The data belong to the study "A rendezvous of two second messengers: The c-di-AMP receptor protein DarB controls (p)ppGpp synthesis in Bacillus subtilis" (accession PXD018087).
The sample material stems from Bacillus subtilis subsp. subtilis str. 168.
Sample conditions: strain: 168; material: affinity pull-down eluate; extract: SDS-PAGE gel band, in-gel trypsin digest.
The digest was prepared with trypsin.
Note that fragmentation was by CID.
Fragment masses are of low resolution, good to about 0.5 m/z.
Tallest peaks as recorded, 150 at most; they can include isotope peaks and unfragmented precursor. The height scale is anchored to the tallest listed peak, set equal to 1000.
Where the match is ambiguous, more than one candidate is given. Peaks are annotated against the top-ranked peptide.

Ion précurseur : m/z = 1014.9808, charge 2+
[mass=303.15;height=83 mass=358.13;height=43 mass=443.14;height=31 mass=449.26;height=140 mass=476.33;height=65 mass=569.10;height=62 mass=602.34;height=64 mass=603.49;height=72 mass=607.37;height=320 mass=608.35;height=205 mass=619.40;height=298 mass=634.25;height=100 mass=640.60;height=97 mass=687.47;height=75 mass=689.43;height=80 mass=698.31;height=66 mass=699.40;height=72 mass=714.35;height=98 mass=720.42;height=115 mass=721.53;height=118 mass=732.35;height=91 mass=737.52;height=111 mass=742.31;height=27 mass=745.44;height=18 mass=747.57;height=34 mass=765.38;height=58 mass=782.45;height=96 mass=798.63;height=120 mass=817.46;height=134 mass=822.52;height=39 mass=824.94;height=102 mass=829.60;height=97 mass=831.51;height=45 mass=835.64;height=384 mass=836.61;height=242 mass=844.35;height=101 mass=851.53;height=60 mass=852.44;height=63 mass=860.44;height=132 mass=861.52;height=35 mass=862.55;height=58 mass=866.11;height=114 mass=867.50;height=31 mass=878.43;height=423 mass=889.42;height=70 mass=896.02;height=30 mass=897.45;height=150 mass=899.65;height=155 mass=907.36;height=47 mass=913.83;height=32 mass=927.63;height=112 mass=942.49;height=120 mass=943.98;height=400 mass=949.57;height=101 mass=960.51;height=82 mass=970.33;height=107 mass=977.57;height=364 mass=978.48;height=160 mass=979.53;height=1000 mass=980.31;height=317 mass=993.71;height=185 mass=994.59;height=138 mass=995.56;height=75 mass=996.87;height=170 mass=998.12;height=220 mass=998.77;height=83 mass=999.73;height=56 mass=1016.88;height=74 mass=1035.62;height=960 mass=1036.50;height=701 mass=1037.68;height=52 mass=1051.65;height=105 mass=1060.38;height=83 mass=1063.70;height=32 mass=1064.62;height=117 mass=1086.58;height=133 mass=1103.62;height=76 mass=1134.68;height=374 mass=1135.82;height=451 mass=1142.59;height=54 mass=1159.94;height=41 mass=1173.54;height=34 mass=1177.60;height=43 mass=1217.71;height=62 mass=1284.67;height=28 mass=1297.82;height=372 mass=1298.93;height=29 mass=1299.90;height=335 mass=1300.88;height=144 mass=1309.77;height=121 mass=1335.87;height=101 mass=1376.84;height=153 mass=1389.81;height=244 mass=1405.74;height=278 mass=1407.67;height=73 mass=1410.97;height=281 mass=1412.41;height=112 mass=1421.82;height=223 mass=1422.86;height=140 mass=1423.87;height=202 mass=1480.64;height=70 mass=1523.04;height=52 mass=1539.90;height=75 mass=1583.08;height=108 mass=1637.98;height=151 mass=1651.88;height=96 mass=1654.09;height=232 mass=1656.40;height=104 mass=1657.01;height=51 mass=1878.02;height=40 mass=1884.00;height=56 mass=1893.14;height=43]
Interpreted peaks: 1035.62 y10, 1036.50 y10 isotope, 878.43 b7-17, 835.64 y8, 1134.68 y11, 1297.82 y12, 977.57 b8-17, 607.37 y6, 619.40 b5, 1410.97 y13, 1405.74 b12-17, 836.61 y8 isotope, 1654.09 y15, 978.48 b8-17 isotope, 449.26 y4, 817.46 y8-18, 1309.77 b11, 1064.62 b9-17, 720.42 y7, 714.35 b6-18, 732.35 b6, 1539.90 y14, 602.34 b5-17, 1523.04 y14-17, 358.13 b3-18, 1177.60 b10-17, 1063.70 b9-18, 867.50 a7, 1298.93 y12 isotope
Leading candidate: M(ox)NNNELYVSLDIGTSNTK (confidence 0.99)
Modified residues: oxidation on M1
Theoretical neutral mass: 2027.9470 Da
Intensity explained: 40%
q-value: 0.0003
Protein's organism: Bacillus subtilis
Neutral mass: 2027.947 Da